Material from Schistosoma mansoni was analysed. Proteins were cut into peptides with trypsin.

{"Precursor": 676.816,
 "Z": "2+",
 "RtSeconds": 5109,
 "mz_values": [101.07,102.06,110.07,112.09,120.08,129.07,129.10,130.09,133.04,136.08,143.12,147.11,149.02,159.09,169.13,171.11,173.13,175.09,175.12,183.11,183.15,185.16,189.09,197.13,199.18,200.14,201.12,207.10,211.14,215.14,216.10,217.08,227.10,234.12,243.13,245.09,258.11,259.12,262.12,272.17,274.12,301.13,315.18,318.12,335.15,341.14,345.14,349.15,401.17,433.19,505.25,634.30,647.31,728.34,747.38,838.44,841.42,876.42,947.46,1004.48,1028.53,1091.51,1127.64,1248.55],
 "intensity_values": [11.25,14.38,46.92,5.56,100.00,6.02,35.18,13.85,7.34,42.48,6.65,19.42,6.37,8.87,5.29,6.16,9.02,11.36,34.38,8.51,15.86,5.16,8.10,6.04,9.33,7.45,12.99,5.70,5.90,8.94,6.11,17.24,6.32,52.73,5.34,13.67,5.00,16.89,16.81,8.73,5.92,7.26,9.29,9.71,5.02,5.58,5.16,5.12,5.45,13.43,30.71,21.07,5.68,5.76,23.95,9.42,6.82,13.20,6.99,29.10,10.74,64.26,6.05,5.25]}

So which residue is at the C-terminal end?
Arginine, i.e. R.

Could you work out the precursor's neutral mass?
1351.617 Da, found by subtracting 1.00728 from the m/z and multiplying the difference by 2.

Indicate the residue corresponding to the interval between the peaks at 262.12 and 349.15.
With a residue mass of 87.03, serine (S) matches the gap of 87.03.

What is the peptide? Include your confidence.
NFSGAEIEGLC[+57.0215]R - 99%

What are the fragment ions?
120.08 -> imm F | 1091.51 -> y10 | 234.12 -> a2 | 175.12 -> y1 | 505.25 -> y4 | 1004.48 -> y9 | 747.38 -> y6 | 634.30 -> y5 | 262.12 -> b2 | 102.06 -> imm E | 245.09 -> b2-NH3 | 876.42 -> y7 | 101.07 -> internal-GA-CO | 318.12 -> y2-NH3 | 215.14 -> internal-EI-CO | 133.04 -> imm C(cam) | 947.46 -> y8 | 143.12 -> internal-GL-CO | 171.11 -> internal-GL | 216.10 -> internal-SGA | 129.07 -> internal-GA | 274.12 -> internal-LC[+57.0215] | 112.09 -> imm R-NH3 | 243.13 -> internal-EI | 345.14 -> internal-SGAE | 349.15 -> b3 | 335.15 -> y2 | 258.11 -> internal-GAE

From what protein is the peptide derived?
Vesicle-fusing ATPase (G4VMW9), residues 435 to 446.

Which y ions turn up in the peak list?
y1, y2, y4, y5, y6, y7, y8, y9 and y10.

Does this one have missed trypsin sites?
Missed sites: 0.

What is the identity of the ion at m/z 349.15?
m/z 349.15 is assigned as b3, that is, the first 3 residues (NFS), charge 1+.